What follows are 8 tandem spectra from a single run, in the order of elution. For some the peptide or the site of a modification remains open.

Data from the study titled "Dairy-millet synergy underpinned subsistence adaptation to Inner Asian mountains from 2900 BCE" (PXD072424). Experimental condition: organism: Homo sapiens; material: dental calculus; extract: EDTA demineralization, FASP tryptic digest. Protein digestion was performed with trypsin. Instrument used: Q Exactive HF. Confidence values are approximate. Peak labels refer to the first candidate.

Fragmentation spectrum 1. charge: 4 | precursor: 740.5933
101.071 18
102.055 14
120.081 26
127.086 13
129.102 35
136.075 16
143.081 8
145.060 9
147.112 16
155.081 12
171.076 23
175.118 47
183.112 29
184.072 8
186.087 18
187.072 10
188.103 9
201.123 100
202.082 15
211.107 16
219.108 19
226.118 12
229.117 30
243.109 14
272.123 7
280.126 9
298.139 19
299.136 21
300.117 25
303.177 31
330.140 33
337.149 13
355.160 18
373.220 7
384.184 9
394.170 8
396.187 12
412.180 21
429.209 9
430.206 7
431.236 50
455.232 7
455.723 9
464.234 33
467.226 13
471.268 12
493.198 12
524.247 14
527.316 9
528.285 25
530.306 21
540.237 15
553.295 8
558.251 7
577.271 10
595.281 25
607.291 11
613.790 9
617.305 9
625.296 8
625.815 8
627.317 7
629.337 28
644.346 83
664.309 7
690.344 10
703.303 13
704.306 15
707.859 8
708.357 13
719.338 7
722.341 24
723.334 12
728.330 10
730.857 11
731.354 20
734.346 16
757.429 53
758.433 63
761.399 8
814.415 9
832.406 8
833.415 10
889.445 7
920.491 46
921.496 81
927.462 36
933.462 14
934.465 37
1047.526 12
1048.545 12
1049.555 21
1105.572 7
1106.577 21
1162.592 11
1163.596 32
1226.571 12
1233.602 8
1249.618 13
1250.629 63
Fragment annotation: 175.118: y1 +R, 303.177: y3 +GA, 471.268: y5 +PA, 528.285: y6 +G, 629.337: y7 +T, 814.415: y9 +GQ, 927.462: y10 +P[+15.9949], 464.234: y10++, 1226.571: y13 +P[+15.9949]GE, 613.790: y13++, 155.081: b2 +GP, 396.187: b5 +P[+15.9949]GA, 467.226: b6 +A, 524.247: b7 +G, 595.281: b8 +A, 455.232: y10-H2O++, 455.723: y10-NH3++, 577.271: b8-H2O, 127.086: a2, 101.071: imm(Q), 102.055: imm(E), 120.081: imm(F)
Best hit: GPP[+15.9949]GAAGAP[+15.9949]GPQGFQGPAGEP[+15.9949]GEP[+15.9949]GQTGPAGAR (30%); else another sequence or form (70%)

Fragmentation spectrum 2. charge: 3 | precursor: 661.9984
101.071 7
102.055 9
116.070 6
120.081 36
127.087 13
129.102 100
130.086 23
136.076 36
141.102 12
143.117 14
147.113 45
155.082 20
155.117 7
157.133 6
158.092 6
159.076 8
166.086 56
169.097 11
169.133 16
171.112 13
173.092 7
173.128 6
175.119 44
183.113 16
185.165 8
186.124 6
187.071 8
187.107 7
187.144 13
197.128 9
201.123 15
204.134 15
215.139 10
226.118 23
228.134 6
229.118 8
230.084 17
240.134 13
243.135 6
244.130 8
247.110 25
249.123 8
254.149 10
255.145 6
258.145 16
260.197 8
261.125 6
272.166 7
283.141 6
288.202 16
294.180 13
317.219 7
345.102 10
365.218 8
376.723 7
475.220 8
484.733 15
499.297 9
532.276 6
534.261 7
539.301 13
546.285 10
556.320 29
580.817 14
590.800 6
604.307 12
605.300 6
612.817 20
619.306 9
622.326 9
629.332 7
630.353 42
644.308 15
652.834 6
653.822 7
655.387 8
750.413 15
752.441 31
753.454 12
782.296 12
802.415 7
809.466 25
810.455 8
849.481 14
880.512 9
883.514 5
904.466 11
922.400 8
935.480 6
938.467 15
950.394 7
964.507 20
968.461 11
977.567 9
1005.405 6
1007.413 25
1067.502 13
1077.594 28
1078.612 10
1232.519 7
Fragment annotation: 175.119: y1 +R, 499.297: y5, 556.320: y6 +G, 655.387: y7 +V, 752.441: y8 +P, 376.723: y8++, 809.466: y9 +G, 880.512: y10 +A, 977.567: y11 +P, 630.353: y15++, 782.296: b8, 950.394: b10 +PA, 1007.413: b11 +G, 1232.519: b14 +PAG, 158.092: y1-NH3, 539.301: y6-NH3, 922.400: a10, 102.055: imm(E)
Best hit: SGDRGETGPAGPAGPVGPVGAR with a sodium ion in place of a proton (+21.982 Da); the site is not settled (90%)

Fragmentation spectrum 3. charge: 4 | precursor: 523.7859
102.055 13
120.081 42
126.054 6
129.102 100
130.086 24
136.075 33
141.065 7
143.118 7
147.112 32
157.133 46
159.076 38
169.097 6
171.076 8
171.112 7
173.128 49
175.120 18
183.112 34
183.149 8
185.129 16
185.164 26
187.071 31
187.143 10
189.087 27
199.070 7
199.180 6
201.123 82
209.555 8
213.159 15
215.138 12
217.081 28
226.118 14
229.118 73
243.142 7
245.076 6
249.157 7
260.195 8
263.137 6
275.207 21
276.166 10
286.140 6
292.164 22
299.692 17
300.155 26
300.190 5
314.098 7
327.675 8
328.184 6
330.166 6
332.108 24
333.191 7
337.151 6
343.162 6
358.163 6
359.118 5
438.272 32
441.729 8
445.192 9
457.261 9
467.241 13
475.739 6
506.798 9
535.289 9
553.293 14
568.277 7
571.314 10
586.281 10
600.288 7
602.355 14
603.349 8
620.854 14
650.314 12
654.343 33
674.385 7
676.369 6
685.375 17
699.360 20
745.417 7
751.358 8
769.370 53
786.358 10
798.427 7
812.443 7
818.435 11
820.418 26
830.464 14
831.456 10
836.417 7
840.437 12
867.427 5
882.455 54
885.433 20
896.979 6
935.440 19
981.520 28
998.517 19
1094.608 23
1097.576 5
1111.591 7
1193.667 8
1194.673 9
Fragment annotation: 147.112: y1 +K, 275.207: y2 +K, 438.272: y3 +Y, 553.293: y4 +D, 654.343: y5 +T, 327.675: y5++, 769.370: y6 +D, 882.455: y7 +L, 441.729: y7++, 981.520: y8 +V, 1094.608: y9 +L, 1193.667: y10 +V, 840.437: y14++, 896.979: y15++ +L, 229.118: b2 +ID, 300.155: b3 +A, 998.517: b9, 1111.591: b10 +L, 129.102: y1-H2O, 130.086: y1-NH3, 535.289: y4-H2O, 751.358: y6-H2O, 201.123: a2, 314.098: internal DTD-H2O, 328.184: internal VLD, 330.166: internal LDT, 332.108: internal DTD, 359.118: internal N[+0.9840]EN, 445.192: internal LDTD, 102.055: imm(E), 136.075: imm(Y), 1194.673: y10 isotope
Best hit: IDALN[+0.9840]ENKVLVLDTDYKK (55%); else IDALNEN[+0.9840]KVLVLDTDYKK (40%)
Same sequence; the site is what is uncertain.

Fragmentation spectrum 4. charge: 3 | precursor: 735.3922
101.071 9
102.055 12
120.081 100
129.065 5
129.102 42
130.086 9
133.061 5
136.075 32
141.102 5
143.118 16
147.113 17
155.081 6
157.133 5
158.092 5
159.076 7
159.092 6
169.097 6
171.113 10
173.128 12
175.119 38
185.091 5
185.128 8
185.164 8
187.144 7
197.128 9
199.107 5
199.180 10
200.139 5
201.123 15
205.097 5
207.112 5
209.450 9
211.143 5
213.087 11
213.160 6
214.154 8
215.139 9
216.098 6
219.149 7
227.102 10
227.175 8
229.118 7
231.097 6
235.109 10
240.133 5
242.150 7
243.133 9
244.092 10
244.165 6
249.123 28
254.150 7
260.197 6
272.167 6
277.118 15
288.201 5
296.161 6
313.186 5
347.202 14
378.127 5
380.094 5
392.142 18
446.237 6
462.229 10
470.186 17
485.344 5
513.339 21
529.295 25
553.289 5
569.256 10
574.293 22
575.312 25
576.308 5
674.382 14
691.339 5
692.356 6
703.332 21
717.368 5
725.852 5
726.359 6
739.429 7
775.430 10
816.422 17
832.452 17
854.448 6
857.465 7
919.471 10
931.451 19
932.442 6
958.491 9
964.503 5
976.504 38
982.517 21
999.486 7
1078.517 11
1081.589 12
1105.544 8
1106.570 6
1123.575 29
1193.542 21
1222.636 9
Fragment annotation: 175.119: y1 +R, 347.202: y3 +TA, 462.229: y4 +D, 575.312: y5 +L, 674.382: y6 +V, 775.430: y7 +T, 832.452: y8 +G, 976.504: y10 +GS, 1123.575: y11 +F, 513.339: b5, 1081.589: b10, 158.092: y1-NH3, 958.491: y10-H2O, 553.289: y11-H2O++, 485.344: a5, 446.237: internal QIFG, 569.256: internal PDN[+0.9840]QI, 101.071: imm(Q), 120.081: imm(F)
Best hit: KITGLPDN[+0.9840]QIFGSGTVLDTAR (65%); else KITGLPDNQ[+0.9840]IFGSGTVLDTAR (20%); else another sequence or form (15%)

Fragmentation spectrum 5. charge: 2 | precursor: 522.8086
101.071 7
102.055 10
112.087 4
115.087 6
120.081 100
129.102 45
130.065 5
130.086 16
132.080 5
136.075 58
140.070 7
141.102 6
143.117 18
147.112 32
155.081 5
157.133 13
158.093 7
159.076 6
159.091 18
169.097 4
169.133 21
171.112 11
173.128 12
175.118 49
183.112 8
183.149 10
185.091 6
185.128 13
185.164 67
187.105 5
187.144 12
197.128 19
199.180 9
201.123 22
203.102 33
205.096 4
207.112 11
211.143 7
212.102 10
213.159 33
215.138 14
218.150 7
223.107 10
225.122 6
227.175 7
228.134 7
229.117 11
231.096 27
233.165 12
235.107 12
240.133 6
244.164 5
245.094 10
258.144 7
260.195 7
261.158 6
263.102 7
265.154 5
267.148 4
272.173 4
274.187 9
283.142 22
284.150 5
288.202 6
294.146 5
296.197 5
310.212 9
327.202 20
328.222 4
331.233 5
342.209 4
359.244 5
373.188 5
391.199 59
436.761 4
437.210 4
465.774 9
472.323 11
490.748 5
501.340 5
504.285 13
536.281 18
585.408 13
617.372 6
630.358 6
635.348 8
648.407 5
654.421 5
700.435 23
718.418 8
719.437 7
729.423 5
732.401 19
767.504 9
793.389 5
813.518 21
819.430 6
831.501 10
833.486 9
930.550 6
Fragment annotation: 175.118: y1 +R, 288.202: y2 +L, 359.244: y3 +A, 472.323: y4 +I, 585.408: y5 +L, 700.435: y6 +D, 813.518: y7 +L, 231.096: b2 +TE, 158.093: y1-NH3, 342.209: y3-NH3, 203.102: a2, 102.055: imm(E), 112.087: imm(R-NH3)
Best hit: TELDLIALR at M+1 (99%)
Mods: none; Formula: C46H82N12O15; Backbone bonds with an ion: 7 of 8; Order not shown by the fragments: T1-E2

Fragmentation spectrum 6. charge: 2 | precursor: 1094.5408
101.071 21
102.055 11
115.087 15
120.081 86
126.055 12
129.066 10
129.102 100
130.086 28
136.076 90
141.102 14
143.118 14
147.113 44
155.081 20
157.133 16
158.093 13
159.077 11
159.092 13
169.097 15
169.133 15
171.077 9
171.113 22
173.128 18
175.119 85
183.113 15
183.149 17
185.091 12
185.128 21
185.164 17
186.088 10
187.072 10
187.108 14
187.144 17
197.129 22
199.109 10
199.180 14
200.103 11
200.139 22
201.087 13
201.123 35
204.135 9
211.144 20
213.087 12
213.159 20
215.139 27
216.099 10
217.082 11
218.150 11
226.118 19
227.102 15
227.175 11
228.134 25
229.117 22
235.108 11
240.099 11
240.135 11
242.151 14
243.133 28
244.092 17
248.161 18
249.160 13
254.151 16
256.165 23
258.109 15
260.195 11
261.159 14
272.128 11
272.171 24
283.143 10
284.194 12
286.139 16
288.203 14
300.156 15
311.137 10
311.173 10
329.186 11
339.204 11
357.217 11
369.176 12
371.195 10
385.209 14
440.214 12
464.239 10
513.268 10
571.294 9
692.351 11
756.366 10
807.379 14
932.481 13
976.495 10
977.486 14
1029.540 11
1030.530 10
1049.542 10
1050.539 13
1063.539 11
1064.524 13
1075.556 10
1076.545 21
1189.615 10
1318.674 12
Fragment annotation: 147.113: y1 +K, 248.161: y2 +T, 464.239: y4 +TD, 692.351: y6 +DL, 807.379: y7 +N[+0.9840], 977.486: y9 +AV, 1076.545: y10 +V, 1189.615: y11 +I, 1318.674: y12 +E, 256.165: b3 +AAL, 385.209: b4 +E, 513.268: b5 +Q, 756.366: b8 +GAD, 129.102: y1-H2O, 130.086: y1-NH3, 1049.542: y20-H2O++, 115.087: a2, 357.217: a4, 101.071: imm(Q), 102.055: imm(E)
Best hit: AALEQGADIEIVAVN[+0.9840]DLTDTK at M+1 (80%); else another sequence or form (20%)

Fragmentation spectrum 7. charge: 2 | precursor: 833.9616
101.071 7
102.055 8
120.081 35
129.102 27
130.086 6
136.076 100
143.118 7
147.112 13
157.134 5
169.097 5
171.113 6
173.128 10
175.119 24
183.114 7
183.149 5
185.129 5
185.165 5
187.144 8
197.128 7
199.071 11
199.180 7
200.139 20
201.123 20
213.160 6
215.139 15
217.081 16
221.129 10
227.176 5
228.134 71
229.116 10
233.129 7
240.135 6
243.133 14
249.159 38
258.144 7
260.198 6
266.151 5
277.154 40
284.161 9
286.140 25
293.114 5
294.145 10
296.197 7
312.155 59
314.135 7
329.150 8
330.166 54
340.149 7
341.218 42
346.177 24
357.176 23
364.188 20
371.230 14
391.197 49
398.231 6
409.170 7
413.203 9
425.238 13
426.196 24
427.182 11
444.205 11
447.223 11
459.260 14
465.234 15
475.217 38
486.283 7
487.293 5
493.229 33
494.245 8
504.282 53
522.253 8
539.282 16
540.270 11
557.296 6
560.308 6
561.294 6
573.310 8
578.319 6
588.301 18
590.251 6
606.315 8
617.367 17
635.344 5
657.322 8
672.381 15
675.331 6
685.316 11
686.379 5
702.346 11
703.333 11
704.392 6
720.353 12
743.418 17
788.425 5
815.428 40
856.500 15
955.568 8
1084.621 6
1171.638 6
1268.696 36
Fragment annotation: 175.119: y1 +R, 672.381: y7, 743.418: y8 +A, 856.500: y9 +L, 955.568: y10 +V, 1084.621: y11 +E, 1171.638: y12 +S, 1268.696: y13 +P, 229.116: b2 +LD, 286.140: b3 +G, 201.123: a2, 258.144: a3, 101.071: imm(Q), 102.055: imm(E)
Best hit: LDGLPSEVLAGALGQAR (90%)
Mods: none; Formula: C72H123N21O24; Backbone bonds with an ion: 10 of 16; Order not shown by the fragments: L1-D2, G11-A16

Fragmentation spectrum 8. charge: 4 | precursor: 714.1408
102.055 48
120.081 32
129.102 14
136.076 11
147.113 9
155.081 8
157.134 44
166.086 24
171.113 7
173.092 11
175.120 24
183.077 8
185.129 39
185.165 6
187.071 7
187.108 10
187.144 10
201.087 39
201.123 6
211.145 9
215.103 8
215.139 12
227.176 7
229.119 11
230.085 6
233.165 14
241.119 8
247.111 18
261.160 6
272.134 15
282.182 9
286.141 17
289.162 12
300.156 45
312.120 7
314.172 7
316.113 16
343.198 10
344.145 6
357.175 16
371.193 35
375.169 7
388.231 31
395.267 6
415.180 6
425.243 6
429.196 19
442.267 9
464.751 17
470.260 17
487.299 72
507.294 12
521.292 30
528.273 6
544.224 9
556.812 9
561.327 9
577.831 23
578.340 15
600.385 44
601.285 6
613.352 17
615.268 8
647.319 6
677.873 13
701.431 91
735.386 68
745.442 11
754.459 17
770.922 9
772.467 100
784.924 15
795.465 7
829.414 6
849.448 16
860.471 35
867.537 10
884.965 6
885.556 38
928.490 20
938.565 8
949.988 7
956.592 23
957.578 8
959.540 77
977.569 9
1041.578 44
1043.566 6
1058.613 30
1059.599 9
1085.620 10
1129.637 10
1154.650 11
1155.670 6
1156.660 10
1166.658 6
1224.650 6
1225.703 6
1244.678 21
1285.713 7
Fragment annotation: 175.120: y1 +R, 289.162: y2 +N, 388.231: y3 +V, 487.299: y4 +V, 600.385: y5 +L, 701.431: y6 +T, 772.467: y7 +A, 885.556: y8 +L, 956.592: y9 +A, 1085.620: y10 +E, 1156.660: y11 +A, 1285.713: y12 +E, 272.134: y2-NH3, 754.459: y7-H2O, 867.537: y8-H2O, 1166.658: y22-NH3++, 1224.650: b24-NH3++, 300.156: internal VAE, 314.172: internal EAL, 316.113: internal AED, 344.145: internal EDV, 415.180: internal VAED, 429.196: internal VEAE, 102.055: imm(E)
Best hit: VMQ[+0.9840]SGKPLVIVAEDVEAEALATLVVNR at M+1 (50%); else VMQSGKPLVIVAEDVEAEALATLVVNR at M+2 (35%)
A deamidated peptide is hard to tell from a heavier isotope of the unmodified one.